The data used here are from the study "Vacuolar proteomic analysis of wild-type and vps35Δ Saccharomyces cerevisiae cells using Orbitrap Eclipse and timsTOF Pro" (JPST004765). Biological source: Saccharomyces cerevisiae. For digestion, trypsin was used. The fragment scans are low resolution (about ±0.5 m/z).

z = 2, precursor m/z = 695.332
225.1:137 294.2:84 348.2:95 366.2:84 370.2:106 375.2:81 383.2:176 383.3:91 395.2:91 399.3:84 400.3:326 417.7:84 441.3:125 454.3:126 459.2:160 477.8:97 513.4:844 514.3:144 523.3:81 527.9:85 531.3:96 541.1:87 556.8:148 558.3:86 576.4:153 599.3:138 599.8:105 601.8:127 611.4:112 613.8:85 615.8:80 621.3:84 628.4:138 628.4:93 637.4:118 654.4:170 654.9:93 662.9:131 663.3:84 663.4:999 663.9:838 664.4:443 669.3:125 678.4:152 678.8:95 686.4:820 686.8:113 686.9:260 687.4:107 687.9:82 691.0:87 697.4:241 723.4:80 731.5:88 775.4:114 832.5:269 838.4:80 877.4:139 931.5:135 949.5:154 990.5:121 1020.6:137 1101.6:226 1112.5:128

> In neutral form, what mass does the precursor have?
Using (m/z − 1.00728) × 2, the mass is 1388.649 Da.

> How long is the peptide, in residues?
The peptide has 12 residues.

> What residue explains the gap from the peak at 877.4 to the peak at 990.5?
A gap of 113.1 fits leucine or isoleucine (L/I), residue mass 113.1.

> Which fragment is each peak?
400.3 = y3+ +PQR, 513.4 = y4+ +L, 628.4 = y5+ +D, 775.4 = y6+ +F, 832.5 = y7+ +G, 931.5 = y8+ +V, 225.1 = b2+ +HS, 459.2 = b4+ +SM[+15.9949], 558.3 = b5+ +V, 877.4 = b8+ +GFD, 990.5 = b9+ +L, 383.2 = y3-NH3+, 611.4 = y5-NH3+, 294.2 = b3-H2O+, 441.3 = b4-H2O+, 686.4 = precursor-H2O++, 514.3 = y4+ 13C

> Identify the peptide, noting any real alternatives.
HSSM[+15.9949]VGFDLPQR
Conf.: 0.99